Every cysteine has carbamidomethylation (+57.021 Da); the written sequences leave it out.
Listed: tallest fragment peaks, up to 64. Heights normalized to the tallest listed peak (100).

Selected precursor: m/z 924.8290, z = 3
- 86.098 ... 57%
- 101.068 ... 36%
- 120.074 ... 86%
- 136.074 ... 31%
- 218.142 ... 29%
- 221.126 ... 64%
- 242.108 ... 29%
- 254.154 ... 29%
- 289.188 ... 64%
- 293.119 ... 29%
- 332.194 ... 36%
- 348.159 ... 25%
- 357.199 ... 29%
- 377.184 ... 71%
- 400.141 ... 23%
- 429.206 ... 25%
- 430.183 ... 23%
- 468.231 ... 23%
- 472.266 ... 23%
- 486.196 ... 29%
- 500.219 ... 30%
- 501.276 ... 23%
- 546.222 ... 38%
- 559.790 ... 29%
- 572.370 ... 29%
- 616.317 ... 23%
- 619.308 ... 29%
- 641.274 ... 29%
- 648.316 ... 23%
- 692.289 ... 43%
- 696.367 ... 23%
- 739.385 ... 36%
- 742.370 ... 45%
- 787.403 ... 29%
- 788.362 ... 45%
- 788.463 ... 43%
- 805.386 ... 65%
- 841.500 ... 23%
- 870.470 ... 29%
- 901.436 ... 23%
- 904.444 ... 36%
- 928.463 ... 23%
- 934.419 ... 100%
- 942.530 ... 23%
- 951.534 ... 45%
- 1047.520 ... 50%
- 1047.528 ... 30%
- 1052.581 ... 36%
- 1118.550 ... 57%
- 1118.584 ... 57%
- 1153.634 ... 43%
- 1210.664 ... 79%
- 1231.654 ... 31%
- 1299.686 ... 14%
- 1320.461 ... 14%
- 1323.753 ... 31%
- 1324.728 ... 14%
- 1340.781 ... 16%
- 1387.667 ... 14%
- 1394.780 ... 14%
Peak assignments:
y3+ +AAK	289.188
y6+ +AIV	572.370
y8+ +ES	788.463
y9+ +Y	951.534
y10+ +T	1052.581
y11+ +T	1153.634
y12+ +G	1210.664
y13+ +L	1323.753
y14+ +A	1394.780
b3+ +TFQ	377.184
b5+ +LE	619.308
b7+ +DA	805.386
b8+ +E	934.419
b9+ +I	1047.520
b10+ +A	1118.550
b11+ +I	1231.654
y2-NH3++	101.068
b4-H2O+	472.266
b7-NH3+	788.362
a2+	221.126
internal LEDA	429.206
imm L/I	86.098
imm Y	136.074
ID: TFQLEDAEIAIFALGTTYESAIVAAK - 0.90
PTMs: none
Molecular formula: C127H198N28O41
Share of listed intensity explained: 50%
Bonds covered: 16 of 25
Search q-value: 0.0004

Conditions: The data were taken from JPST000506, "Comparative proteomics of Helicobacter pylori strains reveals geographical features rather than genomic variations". Sample details: organism: Helicobacter pylori. Proteolytic enzyme: trypsin.